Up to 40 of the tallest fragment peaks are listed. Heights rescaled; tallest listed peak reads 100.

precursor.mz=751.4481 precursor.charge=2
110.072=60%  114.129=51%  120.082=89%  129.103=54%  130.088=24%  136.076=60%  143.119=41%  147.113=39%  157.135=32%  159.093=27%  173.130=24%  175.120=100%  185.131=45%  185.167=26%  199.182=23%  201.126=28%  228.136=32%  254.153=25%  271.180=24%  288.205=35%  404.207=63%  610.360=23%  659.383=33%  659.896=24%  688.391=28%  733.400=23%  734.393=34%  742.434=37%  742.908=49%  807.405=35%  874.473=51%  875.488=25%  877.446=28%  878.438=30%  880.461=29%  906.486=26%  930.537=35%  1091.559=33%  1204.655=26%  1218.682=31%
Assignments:
y1 +R 175.120
y2 +I 288.205
y6 688.391
y7 +W 874.473
y10 +STK[Dimethyl] 1218.682
y11++ +V 659.383
b2 +AL 185.131
y2-NH3 271.180
a2 157.135
precursor-H2O++ 742.434
imm W 159.093
Peptide candidates: {"ALVSTK[Dimethyl]WLAESIR": "fairly confident"}
PTMs: dimethylation on K6
Theoretical neutral mass: 1500.8664 Da
Precursor mass error: +10.1 ppm
From protein: Thiosulfate sulfurtransferase (TST, Q16762)
Position in protein: 9-21
Observed mass: 1500.882 Da
Order not shown by the fragments: A1-L2, S4-K6, L8-S11

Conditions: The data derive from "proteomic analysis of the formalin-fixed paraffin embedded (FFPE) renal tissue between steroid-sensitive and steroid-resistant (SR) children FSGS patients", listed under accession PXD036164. The sample comes from Homo sapiens. Sample details: material: kidney biopsy, formalin-fixed paraffin-embedded; clinical group: focal segmental glomerulosclerosis (children). Cleaved with trypsin. The instrument in this experiment was Q Exactive HF; ions were fragmented by HCD.